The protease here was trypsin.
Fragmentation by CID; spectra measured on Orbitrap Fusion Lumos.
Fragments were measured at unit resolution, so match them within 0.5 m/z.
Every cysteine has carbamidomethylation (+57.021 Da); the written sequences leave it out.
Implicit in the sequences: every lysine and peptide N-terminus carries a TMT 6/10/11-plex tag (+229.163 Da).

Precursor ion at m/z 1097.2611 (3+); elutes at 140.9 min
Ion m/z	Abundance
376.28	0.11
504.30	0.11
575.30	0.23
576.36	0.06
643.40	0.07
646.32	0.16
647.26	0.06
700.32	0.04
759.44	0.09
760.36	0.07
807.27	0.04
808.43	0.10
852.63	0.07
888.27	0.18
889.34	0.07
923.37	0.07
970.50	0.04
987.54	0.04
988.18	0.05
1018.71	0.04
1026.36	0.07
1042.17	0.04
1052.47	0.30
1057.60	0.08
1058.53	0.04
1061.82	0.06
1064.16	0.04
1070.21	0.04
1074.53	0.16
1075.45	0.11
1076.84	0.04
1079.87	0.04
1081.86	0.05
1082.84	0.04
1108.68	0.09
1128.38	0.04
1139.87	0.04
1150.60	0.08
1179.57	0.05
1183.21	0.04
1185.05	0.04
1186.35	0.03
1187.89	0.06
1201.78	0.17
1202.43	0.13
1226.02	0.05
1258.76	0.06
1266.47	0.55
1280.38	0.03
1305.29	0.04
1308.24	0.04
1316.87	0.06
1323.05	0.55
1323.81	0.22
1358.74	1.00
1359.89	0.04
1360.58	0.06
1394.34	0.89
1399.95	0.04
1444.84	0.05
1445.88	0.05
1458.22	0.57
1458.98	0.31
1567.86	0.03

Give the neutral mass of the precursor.
It is 3288.761 Da, since (m/z − 1.00728) × 3 gives that value.

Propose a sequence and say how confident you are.
HVLVEYPM[Oxidation]ALSFAAAQELWELAAQK
Match probability: 99%

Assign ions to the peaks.
376.28 y(1) | 504.30 y(2) | 575.30 y(3) | 646.32 y(4) | 759.44 y(5) | 1074.53 y(7) | 1444.84 y(10) | 970.50 b(6) | 643.40 b(9)^2 | 852.63 b(13)^2 | 888.27 b(14)^2 | 923.37 b(15)^2 | 987.54 b(16)^2 | 1052.47 b(17)^2 | 1108.68 b(18)^2 | 1201.78 b(19)^2 | 1266.47 b(20)^2 | 1323.05 b(21)^2 | 1458.22 b(24)^2 | 1057.60 y(7)-NH3 | 808.43 b(12)-H2O^2 or b(12)-NH3^2 | 576.36 y(3) M+1 | 647.26 y(4) M+1 | 1058.53 y(7)-NH3 M+1 | 1075.45 y(7) M+1 | 1445.88 y(10) M+1

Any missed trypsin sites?
No, none.

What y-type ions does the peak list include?
y1, y2, y3, y4, y5, y7 and y10.

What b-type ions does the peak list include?
b6, b9, b13, b14, b15, b16, b17, b18, b19, b20, b21 and b24.